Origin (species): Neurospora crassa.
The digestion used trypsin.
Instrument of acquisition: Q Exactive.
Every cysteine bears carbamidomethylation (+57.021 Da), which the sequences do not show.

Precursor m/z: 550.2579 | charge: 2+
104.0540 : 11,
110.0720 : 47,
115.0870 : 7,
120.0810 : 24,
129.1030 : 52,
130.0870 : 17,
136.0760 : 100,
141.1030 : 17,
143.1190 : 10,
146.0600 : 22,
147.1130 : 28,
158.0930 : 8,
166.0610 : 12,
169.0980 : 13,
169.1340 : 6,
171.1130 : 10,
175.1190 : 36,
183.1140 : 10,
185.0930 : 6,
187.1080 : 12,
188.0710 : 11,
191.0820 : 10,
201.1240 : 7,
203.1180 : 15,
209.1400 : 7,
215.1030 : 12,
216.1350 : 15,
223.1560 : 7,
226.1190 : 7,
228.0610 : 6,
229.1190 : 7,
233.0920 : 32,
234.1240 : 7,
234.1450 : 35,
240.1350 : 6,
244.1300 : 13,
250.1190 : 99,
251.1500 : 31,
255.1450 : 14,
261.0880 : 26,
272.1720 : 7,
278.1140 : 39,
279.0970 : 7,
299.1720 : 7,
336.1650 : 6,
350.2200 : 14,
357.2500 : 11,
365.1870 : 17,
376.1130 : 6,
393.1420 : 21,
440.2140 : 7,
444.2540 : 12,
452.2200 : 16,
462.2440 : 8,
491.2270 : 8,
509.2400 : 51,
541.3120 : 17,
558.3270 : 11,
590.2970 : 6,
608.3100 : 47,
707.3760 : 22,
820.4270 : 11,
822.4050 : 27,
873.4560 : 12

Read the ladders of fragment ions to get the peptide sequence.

A precursor at m/z 550.2579 with charge 2+ means a neutral mass of 1098.501 Da.

The y ladder begins at 19.018 (water plus a proton) and is read from the C-terminus:
y1 147.1130: +128.0952 = K
y2 234.1450: +87.0320 = S
y3 365.1870: +131.0420 = M
y4 452.2200: +87.0330 = S
y5 509.2400: +57.0200 = G
y6 608.3100: +99.0700 = V
y7 707.3760: +99.0660 = V
y8 822.4050: +115.0290 = D
Last y ion to whole peptide (MH+): 277.10 = maybe N + Y; order not shown

We read the b series from the N-terminus, starting from a proton (1.007):
b2 278.1140: +277.1067 = maybe N + Y; order not shown
b3 393.1420: +115.0280 = D

Reading, N- to C-terminus: [277.1067 Da]DVVGSMSK (unresolved stretches are given as masses).

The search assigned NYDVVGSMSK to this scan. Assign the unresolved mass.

The gap of 277.1067 is NY, calculated 277.106.
The whole peptide comes to 1098.502 Da, against 1098.501 measured.

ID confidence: 99%
Interpreted peaks: 136.0760 [immonium Y] | 250.1190 [a2] | 129.1030 [y1-H2O] | 509.2400 [y5] | 608.3100 [y6] | 278.1140 [b2] | 234.1450 [y2] | 147.1130 [y1] | 822.4050 [y8] | 261.0880 [b2-NH3] | 707.3760 [y7] | 393.1420 [b3] | 130.0870 [y1-NH3] | 365.1870 [y3] | 452.2200 [y4] | 216.1350 [y2-H2O] | 244.1300 [int. VGS] | 187.1080 [int. DV-CO] | 215.1030 [int. DV] | 104.0540 [immonium M] | 491.2270 [y5-H2O] | 279.0970 [int. YD] | 226.1190 [int. VGS-H2O] | 376.1130 [b3-NH3] | 590.2970 [y6-H2O]